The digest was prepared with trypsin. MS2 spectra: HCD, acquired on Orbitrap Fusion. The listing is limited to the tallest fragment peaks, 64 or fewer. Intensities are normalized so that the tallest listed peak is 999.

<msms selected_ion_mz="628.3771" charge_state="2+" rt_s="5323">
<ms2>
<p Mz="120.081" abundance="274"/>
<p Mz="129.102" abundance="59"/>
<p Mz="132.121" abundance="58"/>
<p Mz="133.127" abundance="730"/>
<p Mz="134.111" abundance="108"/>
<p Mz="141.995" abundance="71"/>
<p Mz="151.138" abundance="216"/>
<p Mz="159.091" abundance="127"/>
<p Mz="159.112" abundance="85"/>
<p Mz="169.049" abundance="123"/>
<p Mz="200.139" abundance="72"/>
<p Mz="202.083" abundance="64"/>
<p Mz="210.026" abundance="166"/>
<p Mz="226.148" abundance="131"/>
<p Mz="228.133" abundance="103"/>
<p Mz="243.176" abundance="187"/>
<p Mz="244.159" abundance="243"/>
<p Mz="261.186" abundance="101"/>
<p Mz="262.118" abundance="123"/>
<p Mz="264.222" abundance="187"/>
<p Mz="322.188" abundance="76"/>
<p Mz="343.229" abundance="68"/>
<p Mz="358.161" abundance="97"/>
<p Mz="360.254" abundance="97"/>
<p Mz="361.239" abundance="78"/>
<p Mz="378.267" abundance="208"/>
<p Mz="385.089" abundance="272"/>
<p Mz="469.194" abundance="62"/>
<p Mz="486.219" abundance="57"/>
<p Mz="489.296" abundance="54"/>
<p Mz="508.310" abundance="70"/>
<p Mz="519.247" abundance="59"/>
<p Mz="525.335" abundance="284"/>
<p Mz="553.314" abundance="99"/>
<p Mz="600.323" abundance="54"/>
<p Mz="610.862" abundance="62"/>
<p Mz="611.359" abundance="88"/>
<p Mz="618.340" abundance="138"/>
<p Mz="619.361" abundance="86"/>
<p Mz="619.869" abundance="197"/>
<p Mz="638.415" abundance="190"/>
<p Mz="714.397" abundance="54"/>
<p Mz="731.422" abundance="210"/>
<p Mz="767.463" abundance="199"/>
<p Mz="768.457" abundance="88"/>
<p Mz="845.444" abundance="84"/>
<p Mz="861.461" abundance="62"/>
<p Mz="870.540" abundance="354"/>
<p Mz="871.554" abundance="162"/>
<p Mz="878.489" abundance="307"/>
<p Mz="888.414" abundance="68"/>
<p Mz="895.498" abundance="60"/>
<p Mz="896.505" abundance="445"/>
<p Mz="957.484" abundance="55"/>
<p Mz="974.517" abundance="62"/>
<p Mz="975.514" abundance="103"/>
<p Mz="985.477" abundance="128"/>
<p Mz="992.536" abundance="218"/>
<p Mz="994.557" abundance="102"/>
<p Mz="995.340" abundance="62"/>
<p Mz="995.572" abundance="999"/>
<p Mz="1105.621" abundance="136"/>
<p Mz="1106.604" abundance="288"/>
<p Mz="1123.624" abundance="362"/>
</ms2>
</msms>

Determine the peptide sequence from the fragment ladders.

At charge 2+, a precursor m/z of 628.3771 gives a neutral mass of 1254.740 Da.

y series, read from the C-terminus, starting from water plus a proton (19.018):
y1 151.138: +132.120 = K(+4.03)
y2 264.222: +113.084 = L/I
y3 378.267: +114.045 = N
y4 525.335: +147.068 = F
y5 638.415: +113.080 = L/I
y6 767.463: +129.048 = E
y7 896.505: +129.042 = E
y8 995.572: +99.067 = V
y9 1123.624: +128.052 = Q
Beyond the last y ion, up to the whole peptide (MH+): 132.12 = K(+4.03)

b series, N-terminal end first, starting from the mass of a proton (1.007):
b(n) 261.186: +260.179 = a stretch of undetermined residues
b(n) 360.254: +99.068 = V
b(n) 489.296: +129.042 = E
b(n) 618.340: +129.044 = E
b(n) 731.422: +113.082 = L/I
b(n) 878.489: +147.067 = F
b(n) 992.536: +114.047 = N
b(n) 1105.621: +113.085 = L/I
How far from the last b ion to MH+ minus water? 132.12 = K(+4.03)

Calculated mass 1254.742 Da; matched peptide K[+4.0251]QVEEIFNLK[+4.0251]. Caveat: nothing in these steps tells L from I.

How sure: near certain, 99%
Fragment assignments:
151.138 → y1
264.222 → y2
378.267 → y3
525.335 → y4
638.415 → y5
767.463 → y6
896.505 → y7
995.572 → y8
1123.624 → y9
261.186 → b2
360.254 → b3
489.296 → b4
618.340 → b5
731.422 → b6
878.489 → b7
992.536 → b8
1105.621 → b9
553.314 → b9^2+
133.127 → y1-H2O
134.111 → y1-NH3
361.239 → y3-NH3
508.310 → y4-NH3
1106.604 → y9-NH3
243.176 → b2-H2O
244.159 → b2-NH3
343.229 → b3-NH3
600.323 → b5-H2O
714.397 → b6-NH3
861.461 → b7-NH3
974.517 → b8-H2O
975.514 → b8-NH3
619.869 → prec-NH3^2+
200.139 → int. QV-CO
228.133 → int. QV
262.118 → int. FN
358.161 → int. VEE
486.219 → int. QVEE
519.247 → int. EEIF
120.081 → Imm-F